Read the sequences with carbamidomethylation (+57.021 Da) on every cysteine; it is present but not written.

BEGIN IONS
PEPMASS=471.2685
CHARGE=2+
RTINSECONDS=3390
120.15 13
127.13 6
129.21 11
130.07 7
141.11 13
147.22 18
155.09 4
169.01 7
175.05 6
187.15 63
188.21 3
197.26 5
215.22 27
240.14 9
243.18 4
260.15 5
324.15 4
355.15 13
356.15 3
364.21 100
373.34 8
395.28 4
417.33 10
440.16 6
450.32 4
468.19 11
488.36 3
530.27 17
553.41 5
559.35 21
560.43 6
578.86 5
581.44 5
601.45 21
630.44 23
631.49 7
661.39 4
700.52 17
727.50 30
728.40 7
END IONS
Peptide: DVPAADILK (0.99)
Mods: none; Chemical formula: C42H72N10O14; Monoisotopic mass: 940.5229 Da; Precursor error: -0.5 ppm; Organism: Methylorubrum extorquens; Neutral mass: 940.522 Da
Annotation:
mz,ion
364.21,y7²⁺
187.15,a2
727.50,y7
215.22,b2
630.44,y6
559.35,y5
147.22,y1
129.21,y1-H2O
373.34,y3
631.49,y6 iso1
728.40,y7 iso1
560.43,y5 iso1
197.26,b2-H2O
260.15,y2
243.18,y2-NH3
488.36,y4

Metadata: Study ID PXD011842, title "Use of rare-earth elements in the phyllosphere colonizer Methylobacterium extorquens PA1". Sample source (organism): Methylorubrum extorquens PA1. Sample conditions: strain: PA1; material: bacterial cells. Digest: trypsin. Data were collected with HCD fragmentation on Orbitrap Fusion. Fragment masses are of low resolution, good to about 0.5 m/z.